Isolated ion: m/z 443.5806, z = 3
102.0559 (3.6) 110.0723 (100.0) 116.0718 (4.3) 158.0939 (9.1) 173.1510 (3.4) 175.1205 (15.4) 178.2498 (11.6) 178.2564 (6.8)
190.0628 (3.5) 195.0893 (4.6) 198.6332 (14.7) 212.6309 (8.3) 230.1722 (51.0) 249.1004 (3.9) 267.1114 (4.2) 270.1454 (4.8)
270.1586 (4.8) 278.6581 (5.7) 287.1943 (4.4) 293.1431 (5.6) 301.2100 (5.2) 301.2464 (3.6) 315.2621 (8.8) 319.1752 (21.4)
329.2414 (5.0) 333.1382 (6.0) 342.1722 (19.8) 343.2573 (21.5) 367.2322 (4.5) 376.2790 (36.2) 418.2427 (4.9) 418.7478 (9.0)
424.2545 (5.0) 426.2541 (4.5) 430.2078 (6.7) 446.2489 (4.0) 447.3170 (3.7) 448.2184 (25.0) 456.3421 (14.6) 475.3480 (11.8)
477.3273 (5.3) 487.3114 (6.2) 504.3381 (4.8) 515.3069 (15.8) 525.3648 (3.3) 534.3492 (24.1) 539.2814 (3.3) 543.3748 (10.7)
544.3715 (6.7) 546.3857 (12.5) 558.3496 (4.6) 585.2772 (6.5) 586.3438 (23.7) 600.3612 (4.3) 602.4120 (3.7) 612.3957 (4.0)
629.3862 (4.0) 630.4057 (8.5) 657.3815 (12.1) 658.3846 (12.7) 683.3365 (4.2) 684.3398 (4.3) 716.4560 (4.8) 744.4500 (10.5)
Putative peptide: (+229.16)-ILSSNHEGSR, 99%
Chemical formula: C52[13C]4H94N17[15N]O19 | Monoisotopic mass: 1327.7047 Da | Mass error: +11.5 ppm | Matched intensity: 48% | Stretches of unproven order: G8-S9
Fragment ions:
m/z 102.06: E immonium
m/z 110.07: H immonium
m/z 158.09: y1-NH3
m/z 175.12: y1
m/z 230.17: intact tag
m/z 293.14: y5++
m/z 315.26: a1
m/z 319.18: y3
m/z 343.26: b1
m/z 430.21: y4-H2O
m/z 448.22: y4
m/z 456.34: b2
m/z 525.36: b3-H2O
m/z 543.37: b3
m/z 585.28: y5
m/z 602.41: a4
m/z 612.40: b4-H2O
m/z 630.41: b4
m/z 716.46: a5
m/z 744.45: b5

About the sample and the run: The analysed material came from Desulfitobacterium hafniense DCB-2. Conditions of this sample: strain: DCB-2; material: cells; extract: OFF-Gel peptide fraction; fraction: 09. Enzymatic digestion was performed using trypsin. The measurements used Orbitrap Fusion Lumos as the mass spectrometer and HCD for fragmentation.